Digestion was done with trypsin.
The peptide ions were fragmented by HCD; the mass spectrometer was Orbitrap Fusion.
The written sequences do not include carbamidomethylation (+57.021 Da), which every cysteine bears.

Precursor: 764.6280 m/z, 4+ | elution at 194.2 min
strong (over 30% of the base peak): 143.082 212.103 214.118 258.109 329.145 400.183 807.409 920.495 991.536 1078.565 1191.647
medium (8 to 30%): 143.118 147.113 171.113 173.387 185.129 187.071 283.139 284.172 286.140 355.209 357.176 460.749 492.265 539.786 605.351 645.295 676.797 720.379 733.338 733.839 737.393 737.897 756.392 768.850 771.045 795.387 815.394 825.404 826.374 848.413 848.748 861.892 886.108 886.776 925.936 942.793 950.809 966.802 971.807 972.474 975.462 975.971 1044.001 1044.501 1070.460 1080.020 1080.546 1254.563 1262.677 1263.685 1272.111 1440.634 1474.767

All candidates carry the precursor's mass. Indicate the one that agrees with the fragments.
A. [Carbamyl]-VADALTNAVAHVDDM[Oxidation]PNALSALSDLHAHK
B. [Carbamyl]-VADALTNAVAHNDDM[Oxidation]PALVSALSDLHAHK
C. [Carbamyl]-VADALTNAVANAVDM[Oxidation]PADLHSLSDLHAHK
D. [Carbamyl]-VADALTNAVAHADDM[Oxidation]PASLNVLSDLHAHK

A, namely [Carbamyl]-VADALTNAVAHVDDM[Oxidation]PNALSALSDLHAHK. Counting the matched b and y ions gives 26 for A, 22 for B, 18 for C and 21 for D.

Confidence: 85%
Identified fragments:
143.082: b1+
143.118: AV-CO internal
147.113: y1+
171.113: AV internal
185.129: AL internal
187.071: AD internal
212.103: PN internal
214.118: b2+
258.109: ADA internal
283.139: PNA internal
284.172: y2+
329.145: b3+
355.209: y3+
400.183: b4+
460.749: y8++
492.265: y4+
539.786: y10++
605.351: y5+
720.379: y6+
737.393: y14++
737.897: y14++ isotope
807.409: y7+
848.413: y24+++
848.748: y24+++ isotope
886.108: y25+++
920.495: y8+
925.936: y17++
971.807: y28+++
975.462: y18++
975.971: y18++ isotope
991.536: y9+
1044.001: y19++
1044.501: y19++ isotope
1078.565: y10+
1191.647: y11+
1262.677: y12+
1263.685: y12+ isotope
1272.111: y24++